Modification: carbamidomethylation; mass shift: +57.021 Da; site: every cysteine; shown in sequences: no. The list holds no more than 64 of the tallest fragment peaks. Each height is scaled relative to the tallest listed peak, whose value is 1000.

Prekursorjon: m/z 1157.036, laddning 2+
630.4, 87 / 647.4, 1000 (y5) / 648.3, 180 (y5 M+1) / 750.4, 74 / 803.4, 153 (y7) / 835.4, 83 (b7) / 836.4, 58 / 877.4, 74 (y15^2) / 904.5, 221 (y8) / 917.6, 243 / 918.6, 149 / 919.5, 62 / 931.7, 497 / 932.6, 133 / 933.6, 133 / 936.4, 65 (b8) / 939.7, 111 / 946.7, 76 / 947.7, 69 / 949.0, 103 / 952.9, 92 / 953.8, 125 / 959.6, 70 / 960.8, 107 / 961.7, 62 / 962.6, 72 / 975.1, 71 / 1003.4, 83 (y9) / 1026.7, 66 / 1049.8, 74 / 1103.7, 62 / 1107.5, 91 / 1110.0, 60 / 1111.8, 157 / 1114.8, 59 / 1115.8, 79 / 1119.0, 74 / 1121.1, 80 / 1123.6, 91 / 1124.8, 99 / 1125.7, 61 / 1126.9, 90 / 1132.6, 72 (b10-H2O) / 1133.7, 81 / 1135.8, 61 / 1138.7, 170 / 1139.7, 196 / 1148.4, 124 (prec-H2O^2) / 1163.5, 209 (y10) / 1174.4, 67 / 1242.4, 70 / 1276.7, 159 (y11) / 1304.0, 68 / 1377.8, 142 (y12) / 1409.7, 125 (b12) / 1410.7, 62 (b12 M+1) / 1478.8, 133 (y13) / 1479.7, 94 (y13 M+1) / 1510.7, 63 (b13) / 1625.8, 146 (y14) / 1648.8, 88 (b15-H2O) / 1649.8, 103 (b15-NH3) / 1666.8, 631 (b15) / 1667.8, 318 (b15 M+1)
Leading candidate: NACVDKFTTLCVTGVPENCK (99%)
PTMs: only the fixed ones
Formula: C96H157N27O33S3
Calculated monoisotopic mass: 2312.0599 Da
Matched intensity: 50%
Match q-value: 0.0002
Observed mass: 2312.057 Da
Stretches of unproven order: N1-D5, G14-V15, P16-K20

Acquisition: The sample under study is from Equus caballus. Digest: trypsin. Run on Orbitrap Fusion. Fragment masses are of low resolution, good to about 0.5 m/z.